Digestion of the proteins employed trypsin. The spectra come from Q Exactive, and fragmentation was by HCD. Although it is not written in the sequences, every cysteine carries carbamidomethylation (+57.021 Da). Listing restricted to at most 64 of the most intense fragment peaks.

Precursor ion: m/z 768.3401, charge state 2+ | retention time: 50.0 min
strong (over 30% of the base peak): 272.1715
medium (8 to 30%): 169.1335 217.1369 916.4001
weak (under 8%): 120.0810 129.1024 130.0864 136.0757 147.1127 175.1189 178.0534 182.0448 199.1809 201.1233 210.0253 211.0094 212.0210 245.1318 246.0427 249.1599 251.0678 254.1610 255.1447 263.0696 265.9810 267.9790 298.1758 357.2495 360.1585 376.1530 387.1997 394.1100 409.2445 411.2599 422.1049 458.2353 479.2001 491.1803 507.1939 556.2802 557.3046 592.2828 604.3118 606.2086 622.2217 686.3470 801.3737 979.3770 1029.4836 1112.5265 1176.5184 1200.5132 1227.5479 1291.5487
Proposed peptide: IMDM(ox)LDDEVADPR
Posterior probability: 99%
Mods: oxidation on M4
Formula: C62H102N16O25S2
Calculated mass: 1534.6643 Da
Error: +0.8 ppm
Explained intensity: 73%
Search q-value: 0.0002
Fragment annotation: 175.1189 = y1; 217.1369 = a2; 245.1318 = b2; 254.1610 = y2-H2O; 255.1447 = y2-NH3; 263.0696 = internal DM(ox); 272.1715 = y2; 360.1585 = b3; 376.1530 = internal DM(ox)L; 387.1997 = y3; 394.1100 = internal MDM(ox); 458.2353 = y4; 479.2001 = a4; 491.1803 = internal DM(ox)LD; 507.1939 = b4; 556.2802 = b5-CH4SO; 557.3046 = y5; 686.3470 = y6; 801.3737 = y7; 916.4001 = y8; 979.3770 = b8; 1029.4836 = y9; 1112.5265 = y10-CH4SO; 1176.5184 = y10; 1200.5132 = b11-CH4SO; 1227.5479 = y11-CH4SO; 1291.5487 = y11